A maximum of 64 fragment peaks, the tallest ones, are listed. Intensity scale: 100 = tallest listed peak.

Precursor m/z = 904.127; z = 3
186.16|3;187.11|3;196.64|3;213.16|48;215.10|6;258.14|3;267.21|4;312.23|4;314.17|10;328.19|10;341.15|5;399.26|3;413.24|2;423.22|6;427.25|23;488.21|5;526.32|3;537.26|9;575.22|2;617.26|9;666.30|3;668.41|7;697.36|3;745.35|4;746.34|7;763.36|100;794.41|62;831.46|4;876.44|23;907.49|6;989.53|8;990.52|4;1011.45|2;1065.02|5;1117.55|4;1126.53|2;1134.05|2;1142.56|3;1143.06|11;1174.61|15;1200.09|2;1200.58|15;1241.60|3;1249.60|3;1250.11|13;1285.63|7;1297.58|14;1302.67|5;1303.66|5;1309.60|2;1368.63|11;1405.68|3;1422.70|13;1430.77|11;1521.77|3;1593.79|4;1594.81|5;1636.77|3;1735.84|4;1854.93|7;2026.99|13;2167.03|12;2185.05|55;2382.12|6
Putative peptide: VLVDVGTGDNFYKQGQLLPENFEK
Probability correct: 0.99
Mods: none
Intensity explained: 68%
Cleavages seen: 17 of 23
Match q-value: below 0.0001
Protein match: S-formylglutathione hydrolase (SMACR_02251, A0A8S8ZJR2)
Position in protein: 333-356
Protein's organism: Sordaria macrospora
Precursor neutral mass: 2709.359 Da
Residues the ladder does not order: V1-L2, G6-T7, G8-D9, N10-F11, F22-K24
Annotation: [(187.11, "internal-VD-CO"), (213.16, "b2"), (215.10, "internal-VD"), (258.14, "y2-H2O"), (312.23, "b3"), (314.17, "internal-VDV"), (328.19, "internal-LVD"), (341.15, "internal-PEN"), (399.26, "a4"), (423.22, "y3"), (427.25, "b4"), (488.21, "internal-PENF"), (526.32, "b5"), (537.26, "y4"), (617.26, "internal-PENFE"), (666.30, "y5"), (745.35, "y6-H2O"), (746.34, "y6-NH3"), (763.36, "y6"), (876.44, "y7"), (989.53, "y8"), (1117.55, "b11"), (1134.05, "y20-NH3 2+"), (1142.56, "y20 2+"), (1174.61, "y10"), (1200.09, "y21 2+"), (1249.60, "y22 2+"), (1285.63, "y11-NH3"), (1302.67, "y11"), (1430.77, "y12"), (1593.79, "b15"), (1594.81, "b15 iso1"), (1854.93, "y15"), (2026.99, "y17"), (2167.03, "y19-H2O"), (2185.05, "y19"), (2382.12, "y21-NH3")]

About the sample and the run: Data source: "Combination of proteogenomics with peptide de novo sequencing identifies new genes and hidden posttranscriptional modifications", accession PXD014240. The sample was taken from Sordaria macrospora. Sample details: strain: R19027 (wild type); genotype: wild type; genome: PRJNA391581; material: mycelium; time: 7 days; medium: BMM liquid medium; method: trypsin digestion, pH 8. Protease for the digest: trypsin.